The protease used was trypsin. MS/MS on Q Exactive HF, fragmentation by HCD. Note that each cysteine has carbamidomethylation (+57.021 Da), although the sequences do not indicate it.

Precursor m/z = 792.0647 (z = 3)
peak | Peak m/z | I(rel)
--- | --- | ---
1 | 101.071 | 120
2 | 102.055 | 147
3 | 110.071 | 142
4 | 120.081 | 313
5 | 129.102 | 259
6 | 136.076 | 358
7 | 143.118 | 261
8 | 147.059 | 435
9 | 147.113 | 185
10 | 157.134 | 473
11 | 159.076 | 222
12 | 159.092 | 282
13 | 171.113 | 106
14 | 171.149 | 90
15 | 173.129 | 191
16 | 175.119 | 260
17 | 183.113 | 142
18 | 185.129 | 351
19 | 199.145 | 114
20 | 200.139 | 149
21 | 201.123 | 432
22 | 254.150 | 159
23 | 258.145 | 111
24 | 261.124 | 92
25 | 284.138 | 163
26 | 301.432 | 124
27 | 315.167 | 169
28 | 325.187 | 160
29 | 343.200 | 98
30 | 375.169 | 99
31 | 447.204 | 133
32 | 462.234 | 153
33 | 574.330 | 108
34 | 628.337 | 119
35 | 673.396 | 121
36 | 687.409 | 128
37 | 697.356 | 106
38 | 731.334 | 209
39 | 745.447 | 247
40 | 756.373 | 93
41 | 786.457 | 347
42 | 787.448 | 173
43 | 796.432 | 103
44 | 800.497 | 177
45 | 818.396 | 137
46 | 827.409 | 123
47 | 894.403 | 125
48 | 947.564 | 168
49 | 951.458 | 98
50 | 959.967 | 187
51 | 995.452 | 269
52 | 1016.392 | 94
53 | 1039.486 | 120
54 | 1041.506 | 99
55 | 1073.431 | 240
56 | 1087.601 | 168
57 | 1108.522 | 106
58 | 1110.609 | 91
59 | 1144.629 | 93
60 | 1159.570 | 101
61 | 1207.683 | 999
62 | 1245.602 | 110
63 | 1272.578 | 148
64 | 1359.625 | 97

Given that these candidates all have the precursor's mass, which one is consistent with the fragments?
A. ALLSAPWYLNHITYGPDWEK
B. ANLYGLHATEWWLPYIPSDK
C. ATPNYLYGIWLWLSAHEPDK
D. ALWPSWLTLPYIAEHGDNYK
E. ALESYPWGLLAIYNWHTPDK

Result: A, ALLSAPWYLNHITYGPDWEK.

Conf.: 99%
Fragment assignments:
a2	157.134
imm. Y	136.076
b2	185.129
imm. W	159.092
y8	995.452
y1-H2O	129.102
y6	731.334
y15^2+	959.967
y1	147.113
y3	462.234
imm. E	102.055
imm. H	110.071
y13^2+	818.396
int. PWY	447.204
y7	894.403
y2-H2O	258.145
y10	1245.602
y9	1108.522
b18-NH3^2+	1041.506
y15-NH3^2+	951.458
y11	1359.625